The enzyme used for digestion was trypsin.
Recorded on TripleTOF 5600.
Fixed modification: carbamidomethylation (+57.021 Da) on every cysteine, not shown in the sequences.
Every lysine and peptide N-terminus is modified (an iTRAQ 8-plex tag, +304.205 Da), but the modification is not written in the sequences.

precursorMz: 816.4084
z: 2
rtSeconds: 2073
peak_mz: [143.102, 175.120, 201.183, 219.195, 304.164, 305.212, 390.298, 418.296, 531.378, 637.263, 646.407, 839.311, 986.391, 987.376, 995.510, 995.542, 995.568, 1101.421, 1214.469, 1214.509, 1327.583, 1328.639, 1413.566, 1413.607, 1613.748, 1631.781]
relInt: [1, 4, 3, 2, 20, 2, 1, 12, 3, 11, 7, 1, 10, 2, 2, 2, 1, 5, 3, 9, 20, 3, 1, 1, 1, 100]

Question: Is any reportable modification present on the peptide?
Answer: Modifications to report: none.

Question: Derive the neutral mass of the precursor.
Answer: 1630.802 Da = 2 × (m/z − 1.00728).

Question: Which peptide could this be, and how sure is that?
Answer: LLDFSDSMDER 99%

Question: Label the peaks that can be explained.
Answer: y1 = 175.120, y2 = 304.164, y5 = 637.263, y7 = 839.311, y8 = 986.391, y9 = 1101.421, y10 = 1214.509, b1 = 418.296, b2 = 531.378, b3 = 646.407, b6 = 995.542, b9 = 1328.639, a1 = 390.298, whole tag = 305.212

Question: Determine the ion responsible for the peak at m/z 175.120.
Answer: Identity of m/z 175.120: y1 - the last residue (R), charge 1+.